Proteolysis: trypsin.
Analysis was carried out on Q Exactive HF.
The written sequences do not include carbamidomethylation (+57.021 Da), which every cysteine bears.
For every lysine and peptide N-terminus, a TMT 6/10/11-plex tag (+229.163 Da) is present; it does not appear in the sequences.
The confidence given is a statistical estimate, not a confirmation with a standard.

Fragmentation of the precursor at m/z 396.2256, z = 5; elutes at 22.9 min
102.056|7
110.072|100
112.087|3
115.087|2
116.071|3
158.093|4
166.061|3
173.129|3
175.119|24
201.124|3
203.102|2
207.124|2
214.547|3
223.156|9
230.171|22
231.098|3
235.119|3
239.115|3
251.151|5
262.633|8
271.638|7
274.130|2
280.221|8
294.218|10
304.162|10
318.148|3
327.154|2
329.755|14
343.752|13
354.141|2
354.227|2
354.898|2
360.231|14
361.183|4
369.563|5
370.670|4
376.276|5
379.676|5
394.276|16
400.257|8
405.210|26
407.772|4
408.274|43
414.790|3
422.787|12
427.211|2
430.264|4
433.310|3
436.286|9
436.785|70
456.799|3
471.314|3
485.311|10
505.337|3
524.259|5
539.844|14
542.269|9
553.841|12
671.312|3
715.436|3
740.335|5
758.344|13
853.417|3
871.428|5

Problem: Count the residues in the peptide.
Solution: 13 residues.

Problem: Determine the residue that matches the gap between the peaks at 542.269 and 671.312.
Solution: Spacing 129.043 -> glutamate (E), residue mass 129.043.

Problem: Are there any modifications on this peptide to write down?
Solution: Nope.

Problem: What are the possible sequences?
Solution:
* KVEGPHLSEHTER, near certain

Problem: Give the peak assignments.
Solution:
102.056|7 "E immonium"
110.072|100 "H immonium"
112.087|3 "R-NH3 immonium"
115.087|2 "unknown"
116.071|3 "unknown"
158.093|4 "y1-NH3"
166.061|3 "unknown"
173.129|3 "int. LS-CO"
175.119|24 "y1"
201.124|3 "int. LS"
203.102|2 "int. TE-CO"
207.124|2 "int. PH-CO"
214.547|3 "unknown"
223.156|9 "int. HL-CO"
230.171|22 "whole tag"
231.098|3 "int. TE"
235.119|3 "int. PH"
239.115|3 "int. HT"
251.151|5 "int. HL"
262.633|8 "y4-H2O++"
271.638|7 "y4++"
274.130|2 "unknown"
280.221|8 "unknown"
294.218|10 "b1++"
304.162|10 "y2"
318.148|3 "unknown"
327.154|2 "y5-H2O++"
329.755|14 "unknown"
343.752|13 "b2++"
354.141|2 "int. SEH"
354.227|2 "unknown"
354.898|2 "unknown"
360.231|14 "unknown"
361.183|4 "unknown"
369.563|5 "b6+++"
370.670|4 "y6-H2O++"
376.276|5 "unknown"
379.676|5 "y6++"
394.276|16 "unknown"
400.257|8 "unknown"
405.210|26 "y3"
407.772|4 "unknown"
408.274|43 "b3++"
414.790|3 "unknown"
422.787|12 "unknown"
427.211|2 "y7-H2O++"
430.264|4 "unknown"
433.310|3 "unknown"
436.286|9 "unknown"
436.785|70 "b4++"
456.799|3 "unknown"
471.314|3 "unknown"
485.311|10 "b5++"
505.337|3 "unknown"
524.259|5 "y4-H2O"
539.844|14 "unknown"
542.269|9 "y4"
553.841|12 "b6++"
671.312|3 "y5"
715.436|3 "unknown"
740.335|5 "y6-H2O"
758.344|13 "y6"
853.417|3 "y7-H2O"
871.428|5 "y7"

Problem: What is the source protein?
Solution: Xin actin-binding repeat-containing protein 2 (Xirp2, Q4U4S6), residues 3038 to 3050.

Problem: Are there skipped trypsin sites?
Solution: Yes, 1; the enzyme did not cut after K1.

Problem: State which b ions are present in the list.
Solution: b1, b2, b3, b4, b5 and b6.